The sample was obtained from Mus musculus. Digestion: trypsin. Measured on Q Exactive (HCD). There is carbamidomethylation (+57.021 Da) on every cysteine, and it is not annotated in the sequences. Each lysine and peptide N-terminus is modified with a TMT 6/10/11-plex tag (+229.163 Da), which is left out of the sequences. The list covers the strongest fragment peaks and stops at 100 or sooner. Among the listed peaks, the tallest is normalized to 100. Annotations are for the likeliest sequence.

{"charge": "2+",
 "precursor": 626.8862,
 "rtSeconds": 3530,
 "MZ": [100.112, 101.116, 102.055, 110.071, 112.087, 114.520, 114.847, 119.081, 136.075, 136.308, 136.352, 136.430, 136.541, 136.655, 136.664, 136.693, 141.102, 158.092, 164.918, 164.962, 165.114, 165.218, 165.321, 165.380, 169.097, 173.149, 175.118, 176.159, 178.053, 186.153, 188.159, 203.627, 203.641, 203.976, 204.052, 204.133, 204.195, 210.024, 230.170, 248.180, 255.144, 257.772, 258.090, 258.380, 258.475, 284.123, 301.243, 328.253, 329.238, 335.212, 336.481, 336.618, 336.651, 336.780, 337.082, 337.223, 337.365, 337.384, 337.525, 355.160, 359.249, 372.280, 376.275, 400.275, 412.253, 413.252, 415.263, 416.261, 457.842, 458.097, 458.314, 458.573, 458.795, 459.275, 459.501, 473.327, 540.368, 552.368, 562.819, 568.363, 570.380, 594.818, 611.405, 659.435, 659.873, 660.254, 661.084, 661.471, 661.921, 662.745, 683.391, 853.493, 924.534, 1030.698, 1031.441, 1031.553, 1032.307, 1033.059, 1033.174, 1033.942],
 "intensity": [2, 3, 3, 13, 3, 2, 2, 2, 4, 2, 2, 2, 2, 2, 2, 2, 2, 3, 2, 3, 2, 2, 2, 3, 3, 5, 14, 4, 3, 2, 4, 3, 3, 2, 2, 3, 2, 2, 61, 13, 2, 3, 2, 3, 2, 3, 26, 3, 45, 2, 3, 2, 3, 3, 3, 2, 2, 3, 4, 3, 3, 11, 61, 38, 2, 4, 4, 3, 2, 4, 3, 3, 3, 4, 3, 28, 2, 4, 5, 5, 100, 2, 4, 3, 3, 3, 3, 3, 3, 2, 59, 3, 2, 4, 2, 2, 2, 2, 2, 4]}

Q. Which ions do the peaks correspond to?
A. 376.275 = y1 | 473.327 = y2 | 570.380 = y3 | 853.493 = y6 | 924.534 = y7 | 329.238 = b1 | 400.275 = b2 | 568.363 = b4 | 683.391 = b5 | 359.249 = y1-NH3 | 552.368 = y3-H2O | 301.243 = a1 | 372.280 = a2 | 540.368 = a4 | 141.102 = int(AP-CO) | 169.097 = int(AP) | 284.123 = int(PAD) | 355.160 = int(APAD) | 230.170 = cleaved tag

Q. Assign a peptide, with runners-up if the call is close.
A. VAPADPPK (almost certain)

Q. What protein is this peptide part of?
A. Inverted formin-2 (Inf2, E9QLA5), residues 1033 to 1040.

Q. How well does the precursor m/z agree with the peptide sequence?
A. Error in ppm: -1.1 (calculated m/z 626.8869).

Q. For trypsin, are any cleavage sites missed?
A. None were missed.

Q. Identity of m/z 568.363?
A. For m/z 568.363, the assignment is b4: the first 4 residues (VAPA), charge 1+.